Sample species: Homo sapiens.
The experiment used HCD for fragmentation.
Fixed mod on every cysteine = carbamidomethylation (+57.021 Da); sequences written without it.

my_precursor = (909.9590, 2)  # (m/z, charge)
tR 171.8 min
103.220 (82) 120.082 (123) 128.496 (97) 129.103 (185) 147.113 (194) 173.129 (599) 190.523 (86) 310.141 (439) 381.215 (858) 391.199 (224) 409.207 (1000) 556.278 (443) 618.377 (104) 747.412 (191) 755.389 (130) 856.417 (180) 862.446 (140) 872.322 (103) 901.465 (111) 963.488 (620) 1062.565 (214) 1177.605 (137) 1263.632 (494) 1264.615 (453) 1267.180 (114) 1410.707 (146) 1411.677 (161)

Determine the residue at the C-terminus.
K, that is, lysine.

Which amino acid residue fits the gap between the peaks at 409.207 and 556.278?
The gap amounts to 147.071; the matching residue is phenylalanine (F) at residue mass 147.068.

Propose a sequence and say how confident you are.
[Gln->pyro-Glu]-QPTVFSNVTDEMRIAK (confidence 99%)

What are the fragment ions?
147.113: y1
618.377: y5
747.412: y6
862.446: y7
963.488: y8
1062.565: y9
1263.632: y11
1410.707: y12
755.389: y13^2
310.141: b3
409.207: b4
556.278: b5
856.417: b8
129.103: y1-H2O
391.199: b4-H2O
381.215: a4
120.082: immonium F